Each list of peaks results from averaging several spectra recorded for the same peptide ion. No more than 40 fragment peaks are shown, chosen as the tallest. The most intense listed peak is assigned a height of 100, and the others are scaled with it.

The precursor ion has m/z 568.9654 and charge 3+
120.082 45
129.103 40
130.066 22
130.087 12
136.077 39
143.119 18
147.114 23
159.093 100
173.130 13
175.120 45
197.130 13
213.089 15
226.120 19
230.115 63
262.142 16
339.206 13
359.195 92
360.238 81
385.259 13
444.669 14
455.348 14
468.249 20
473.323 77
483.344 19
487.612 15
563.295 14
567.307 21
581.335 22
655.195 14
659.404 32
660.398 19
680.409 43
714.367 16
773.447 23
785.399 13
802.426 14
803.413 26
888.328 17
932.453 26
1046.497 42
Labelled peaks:
175.12: y1
360.24: y3
473.32: y4
659.40: y5
773.45: y6
487.61: y12^3
803.41: b7
932.45: b8
1046.50: b9
714.37: b6-18
785.40: b7-18
563.30: prec-17^3
120.08: imm. F
159.09: imm. W
660.40: y5+i
Assignment: EDIRAFAENWLGKR [0.90]
Modified residues: none
Calculated monoisotopic mass: 1703.8744 Da
Matched intensity: 49%
Cleavages seen: 7 of 13
Protein's organism: Escherichia coli
Order taken from the database: E1-D2, I3-A7, G12-K13

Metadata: Organism(s): Escherichia coli. Fragmentation type: HCD.